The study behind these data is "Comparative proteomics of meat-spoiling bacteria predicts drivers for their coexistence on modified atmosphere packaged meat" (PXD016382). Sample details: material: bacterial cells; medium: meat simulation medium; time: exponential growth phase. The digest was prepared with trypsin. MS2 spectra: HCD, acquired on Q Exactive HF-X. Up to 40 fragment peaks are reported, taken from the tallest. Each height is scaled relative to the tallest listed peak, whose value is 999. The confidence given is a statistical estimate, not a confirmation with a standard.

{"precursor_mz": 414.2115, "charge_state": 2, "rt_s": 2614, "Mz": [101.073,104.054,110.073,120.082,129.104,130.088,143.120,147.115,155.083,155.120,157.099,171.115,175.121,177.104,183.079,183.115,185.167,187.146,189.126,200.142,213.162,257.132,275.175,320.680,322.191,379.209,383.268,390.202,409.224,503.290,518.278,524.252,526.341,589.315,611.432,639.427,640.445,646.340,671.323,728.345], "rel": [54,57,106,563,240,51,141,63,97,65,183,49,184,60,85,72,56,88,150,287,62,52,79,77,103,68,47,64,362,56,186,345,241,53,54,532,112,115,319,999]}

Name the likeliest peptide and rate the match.
VGFDSFR
Estimated confidence: confident

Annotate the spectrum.
- 175.121: y1
- 322.191: y2
- 409.224: y3
- 524.252: y4
- 671.323: y5
- 728.345: y6
- 157.099: b2
- 129.104: a2
- 120.082: imm. F

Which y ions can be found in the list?
y1, y2, y3, y4, y5 and y6.

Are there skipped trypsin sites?
The peptide contains none.

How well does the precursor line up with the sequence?
Theory gives m/z 414.2060; the error is then +13.4 ppm.